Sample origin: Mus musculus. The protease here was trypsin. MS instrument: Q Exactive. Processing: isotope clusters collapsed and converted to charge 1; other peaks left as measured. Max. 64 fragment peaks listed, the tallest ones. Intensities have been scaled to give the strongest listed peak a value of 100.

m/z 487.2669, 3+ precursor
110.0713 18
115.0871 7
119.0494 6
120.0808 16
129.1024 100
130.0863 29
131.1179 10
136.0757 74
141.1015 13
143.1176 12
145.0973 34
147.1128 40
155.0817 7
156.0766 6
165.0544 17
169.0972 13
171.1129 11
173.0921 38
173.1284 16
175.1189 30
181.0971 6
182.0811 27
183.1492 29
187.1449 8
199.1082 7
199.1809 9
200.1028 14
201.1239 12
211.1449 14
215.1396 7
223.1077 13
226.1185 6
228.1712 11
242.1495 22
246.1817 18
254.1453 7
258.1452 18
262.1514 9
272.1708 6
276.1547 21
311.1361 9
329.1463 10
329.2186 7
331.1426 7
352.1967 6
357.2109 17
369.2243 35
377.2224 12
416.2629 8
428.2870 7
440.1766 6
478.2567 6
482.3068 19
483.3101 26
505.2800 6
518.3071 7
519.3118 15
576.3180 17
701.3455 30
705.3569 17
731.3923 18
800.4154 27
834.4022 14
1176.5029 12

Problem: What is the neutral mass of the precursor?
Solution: Taking the proton mass 1.00728 off the m/z and then multiplying by 3 gives 1458.779 Da.

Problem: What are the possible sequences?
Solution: VKLSPTEEAQMVK
Match probability: 0.99

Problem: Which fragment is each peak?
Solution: 129.1024 -> y(1)-H2O, 130.0863 -> y(1)-NH3, 147.1128 -> y(1), 211.1449 -> b(2)-NH3, 228.1712 -> b(2), 246.1817 -> y(2), 377.2224 -> y(3), 428.2870 -> b(4), 478.2567 -> b(9)^2+, 505.2800 -> y(4), 576.3180 -> y(5), 705.3569 -> y(6), 834.4022 -> y(7)

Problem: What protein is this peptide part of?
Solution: L-lactate dehydrogenase (Ldhal6b, Q8BVP2), residues 356 to 368.

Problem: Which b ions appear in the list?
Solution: b2, b4 and b9.

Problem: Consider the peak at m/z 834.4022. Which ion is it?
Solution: The peak at m/z 834.4022 belongs to y(7), i.e. the last 7 residues (EEAQMVK), charge 1+.